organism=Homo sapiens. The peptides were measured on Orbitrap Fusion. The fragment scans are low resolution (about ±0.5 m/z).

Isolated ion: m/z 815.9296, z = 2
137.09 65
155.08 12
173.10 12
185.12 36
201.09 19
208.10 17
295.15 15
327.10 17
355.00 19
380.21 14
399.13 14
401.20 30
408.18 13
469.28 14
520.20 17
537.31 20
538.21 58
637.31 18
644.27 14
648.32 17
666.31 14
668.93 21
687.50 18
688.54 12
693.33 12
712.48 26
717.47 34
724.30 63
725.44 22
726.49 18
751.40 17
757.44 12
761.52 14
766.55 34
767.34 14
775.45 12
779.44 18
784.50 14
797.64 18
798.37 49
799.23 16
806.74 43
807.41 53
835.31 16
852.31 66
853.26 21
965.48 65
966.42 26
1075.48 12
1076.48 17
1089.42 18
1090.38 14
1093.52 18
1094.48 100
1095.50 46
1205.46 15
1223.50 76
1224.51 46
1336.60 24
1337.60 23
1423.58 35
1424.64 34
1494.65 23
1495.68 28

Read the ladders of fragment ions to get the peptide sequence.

A neutral mass of 1629.845 Da follows from the precursor at m/z 815.9296 with charge 2+.

y series | from C-terminus | start H2O + H+ (19.018):
y 185.12: +166.10 = an unread stretch
y 401.20: +216.08 = a mass that would fit D + T, or E + S
y 538.21: +137.01 = H
y 637.31: +99.10 = V
y 724.30: +86.99 = S
y 852.31: +128.01 = K/Q
y 965.48: +113.17 = L/I
y 1094.48: +129.00 = E
y 1223.50: +129.02 = E
y 1336.60: +113.10 = L/I
y 1423.58: +86.98 = S
y 1494.65: +71.07 = A
The whole peptide (MH+) lies 136.20 above the last y ion, matching an unread stretch

b-ion series, N-terminus onward, starting at 1.007 (a proton):
b 208.10: +207.09 = an unread stretch
b 295.15: +87.05 = S
b 408.18: +113.03 = L/I
b 537.31: +129.13 = E
b 666.31: +129.00 = E
b 779.44: +113.13 = L/I
b 1093.52: +314.08 = a mass that would fit K/Q + W

Putting the steps together: <gap 136.20>ASLEEL(K/Q)SVH<gap 216.08><gap 166.10>. This is not a full sequence. L stands for leucine or isoleucine, which have the same mass.

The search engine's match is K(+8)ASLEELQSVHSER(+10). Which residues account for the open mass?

Gap 136.20 -> K(+8) (136.109)
Gap 216.08 -> SE (216.075)
Gap 166.10 -> R(+10) (166.109)
Total: 1629.844 Da calculated, 1629.845 Da from the precursor.

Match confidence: high
Fragment ions:
m/z 185.12: y1
m/z 401.20: y3
m/z 538.21: y4
m/z 637.31: y5
m/z 724.30: y6
m/z 852.31: y7
m/z 965.48: y8
m/z 1094.48: y9
m/z 1223.50: y10
m/z 1336.60: y11
m/z 668.93: y11^2
m/z 1423.58: y12
m/z 712.48: y12^2
m/z 1494.65: y13
m/z 208.10: b2
m/z 295.15: b3
m/z 408.18: b4
m/z 537.31: b5
m/z 666.31: b6
m/z 779.44: b7
m/z 1093.52: b10
m/z 835.31: y7-NH3
m/z 648.32: b6-H2O
m/z 1075.48: b10-H2O
m/z 380.21: a4
m/z 751.40: a7
m/z 520.20: b5-NH3 or y4-H2O
m/z 1076.48: b10-NH3 or y9-H2O
m/z 807.41: parent-H2O^2
m/z 725.44: y6 isotope
m/z 853.26: y7 isotope
m/z 966.42: y8 isotope
m/z 1095.50: y9 isotope
m/z 1224.51: y10 isotope
m/z 1337.60: y11 isotope
m/z 1424.64: y12 isotope